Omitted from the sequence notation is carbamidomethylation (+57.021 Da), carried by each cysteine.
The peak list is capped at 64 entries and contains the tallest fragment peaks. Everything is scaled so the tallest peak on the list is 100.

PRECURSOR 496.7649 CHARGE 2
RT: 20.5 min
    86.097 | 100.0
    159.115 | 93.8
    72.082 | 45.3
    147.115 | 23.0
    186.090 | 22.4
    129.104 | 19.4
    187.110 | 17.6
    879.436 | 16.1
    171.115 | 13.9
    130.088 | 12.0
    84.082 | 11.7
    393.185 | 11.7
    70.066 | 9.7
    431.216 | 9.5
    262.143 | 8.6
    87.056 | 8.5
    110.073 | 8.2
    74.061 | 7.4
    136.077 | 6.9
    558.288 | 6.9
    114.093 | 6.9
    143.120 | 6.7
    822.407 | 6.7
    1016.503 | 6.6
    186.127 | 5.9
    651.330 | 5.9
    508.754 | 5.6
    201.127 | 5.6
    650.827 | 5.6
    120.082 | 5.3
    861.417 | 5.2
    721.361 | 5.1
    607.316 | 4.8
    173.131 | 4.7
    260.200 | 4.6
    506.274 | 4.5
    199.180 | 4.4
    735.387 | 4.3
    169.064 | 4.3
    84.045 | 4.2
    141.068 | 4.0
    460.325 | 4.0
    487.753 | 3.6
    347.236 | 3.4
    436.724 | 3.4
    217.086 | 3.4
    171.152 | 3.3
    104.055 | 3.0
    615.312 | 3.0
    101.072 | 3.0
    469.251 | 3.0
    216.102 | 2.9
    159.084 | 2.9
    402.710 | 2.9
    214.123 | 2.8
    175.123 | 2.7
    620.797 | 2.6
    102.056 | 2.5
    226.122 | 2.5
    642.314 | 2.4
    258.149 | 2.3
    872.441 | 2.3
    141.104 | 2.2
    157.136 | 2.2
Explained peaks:
mz,ion
147.12,y1
262.14,y2
393.19,y3
506.27,y4
607.32,y5
721.36,y6
822.41,y7
879.44,y8
171.12,b2
129.10,y1-H2O
130.09,y1-NH3
402.71,y7-H2O²⁺
861.42,y8-H2O
431.22,y8-H2O²⁺
469.25,b5-H2O
143.12,a2
487.75,parent-H2O²⁺
74.06,Imm-T
84.08,Imm-K-NH3
86.10,Imm-L/I
87.06,Imm-N
104.06,Imm-M
Best hit: LGTNTIMDK (99%)
Mods: none
Molecular formula: C41H73N11O15S
Theoretical neutral mass: 991.5008 Da
Precursor error: +14.5 ppm
Bond coverage: 8 of 8
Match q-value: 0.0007
Precursor neutral mass: 991.515 Da

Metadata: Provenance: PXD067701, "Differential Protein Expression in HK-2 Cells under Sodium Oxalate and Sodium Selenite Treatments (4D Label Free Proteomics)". The sample comes from Homo sapiens. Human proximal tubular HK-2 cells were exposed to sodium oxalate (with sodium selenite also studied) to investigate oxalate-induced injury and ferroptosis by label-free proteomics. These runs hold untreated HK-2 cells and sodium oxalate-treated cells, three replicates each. Recorded for this sample: strain: HK-2; material: cells. Proteins were digested with trypsin. Spectra were acquired by HCD fragmentation; the instrument was Q Exactive.